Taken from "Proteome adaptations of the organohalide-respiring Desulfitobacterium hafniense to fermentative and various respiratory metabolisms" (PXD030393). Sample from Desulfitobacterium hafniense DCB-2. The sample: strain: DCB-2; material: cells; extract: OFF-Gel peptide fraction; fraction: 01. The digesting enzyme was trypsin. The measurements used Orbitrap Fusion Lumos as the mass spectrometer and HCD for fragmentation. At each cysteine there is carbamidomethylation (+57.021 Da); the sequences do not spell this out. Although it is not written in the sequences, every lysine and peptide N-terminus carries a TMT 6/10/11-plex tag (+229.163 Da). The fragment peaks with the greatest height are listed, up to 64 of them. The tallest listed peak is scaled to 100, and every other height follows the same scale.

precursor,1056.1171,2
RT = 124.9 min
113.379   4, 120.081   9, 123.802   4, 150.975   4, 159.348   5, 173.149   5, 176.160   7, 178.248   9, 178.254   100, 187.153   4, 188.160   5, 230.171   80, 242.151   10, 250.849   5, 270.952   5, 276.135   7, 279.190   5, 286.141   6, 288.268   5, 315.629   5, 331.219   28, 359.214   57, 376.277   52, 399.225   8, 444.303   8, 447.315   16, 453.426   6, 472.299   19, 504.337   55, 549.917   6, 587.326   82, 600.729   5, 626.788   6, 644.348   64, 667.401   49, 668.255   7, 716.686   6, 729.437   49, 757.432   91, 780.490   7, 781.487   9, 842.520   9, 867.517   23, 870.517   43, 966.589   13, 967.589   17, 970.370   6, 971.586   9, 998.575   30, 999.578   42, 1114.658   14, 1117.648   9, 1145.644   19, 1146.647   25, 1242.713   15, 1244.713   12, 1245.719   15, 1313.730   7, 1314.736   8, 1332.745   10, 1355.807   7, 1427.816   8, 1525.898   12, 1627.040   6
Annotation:
* 376.28 = y1
* 447.32 = y2
* 504.34 = y3
* 667.40 = y4
* 780.49 = y5
* 867.52 = y6
* 966.59 = y7
* 359.21 = b1
* 472.30 = b2
* 587.33 = b3
* 644.35 = b4
* 757.43 = b5
* 870.52 = b6
* 998.58 = b7
* 1145.64 = b8
* 1244.71 = b9
* 1313.73 = b10-H2O
* 1427.82 = b11-NH3
* 331.22 = a1
* 444.30 = a2
* 729.44 = a5
* 842.52 = a6
* 1117.65 = a8
* 242.15 = internal-IQ
* 276.14 = internal-QF
* 286.14 = internal-LDG
* 399.23 = internal-LDGL
* 120.08 = immonium F
* 230.17 = tag ion
* 1146.65 = b8 isotope
* 1245.72 = b9 isotope
* 1314.74 = b10-H2O isotope
Candidates, best first:
* ELDGLIQFVSIYGAK, 99%
PTMs: only the fixed ones; Molecular formula: C93[13C]8H161N19[15N]2O27; Calculated mass: 2110.2080 Da; Mass error: +5.5 ppm; Bond coverage: 14 of 14; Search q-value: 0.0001; Protein match: Aspartate--tRNA(Asp/Asn) ligase (aspS, B8FQR6)